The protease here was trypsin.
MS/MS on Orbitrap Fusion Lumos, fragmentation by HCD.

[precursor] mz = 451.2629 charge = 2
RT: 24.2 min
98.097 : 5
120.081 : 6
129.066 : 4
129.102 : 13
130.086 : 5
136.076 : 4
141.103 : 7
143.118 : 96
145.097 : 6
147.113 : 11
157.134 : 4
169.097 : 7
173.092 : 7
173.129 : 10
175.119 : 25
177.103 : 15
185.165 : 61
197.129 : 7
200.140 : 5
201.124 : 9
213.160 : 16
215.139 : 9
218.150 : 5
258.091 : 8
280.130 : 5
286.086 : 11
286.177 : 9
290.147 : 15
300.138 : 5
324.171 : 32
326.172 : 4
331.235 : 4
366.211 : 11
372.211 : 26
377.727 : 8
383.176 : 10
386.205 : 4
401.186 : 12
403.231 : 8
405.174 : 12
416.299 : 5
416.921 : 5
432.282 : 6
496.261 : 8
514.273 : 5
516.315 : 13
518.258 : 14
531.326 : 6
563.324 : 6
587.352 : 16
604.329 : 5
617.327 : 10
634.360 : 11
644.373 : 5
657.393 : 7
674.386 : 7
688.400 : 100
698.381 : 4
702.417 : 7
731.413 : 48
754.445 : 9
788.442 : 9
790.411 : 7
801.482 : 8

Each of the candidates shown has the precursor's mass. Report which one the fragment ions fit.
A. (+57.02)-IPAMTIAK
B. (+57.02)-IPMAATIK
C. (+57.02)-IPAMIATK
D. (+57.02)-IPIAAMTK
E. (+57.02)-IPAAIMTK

A fits best. Matched fragment ions of the b and y series: 8 for A, 5 for B, 6 for C, 4 for D and 5 for E.

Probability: 0.90
Marked peaks:
  147.113 y1
  218.150 y2
  331.235 y3
  432.282 y4
  563.324 y5
  634.360 y6
  731.413 y7
  366.211 y7++
  129.102 y1-H2O
  130.086 y1-NH3
  200.140 y2-H2O
  201.124 y2-NH3
  143.118 a1
  286.177 internal-TIA
  300.138 internal-PAM
  401.186 internal-PAMT
  514.273 internal-PAMTI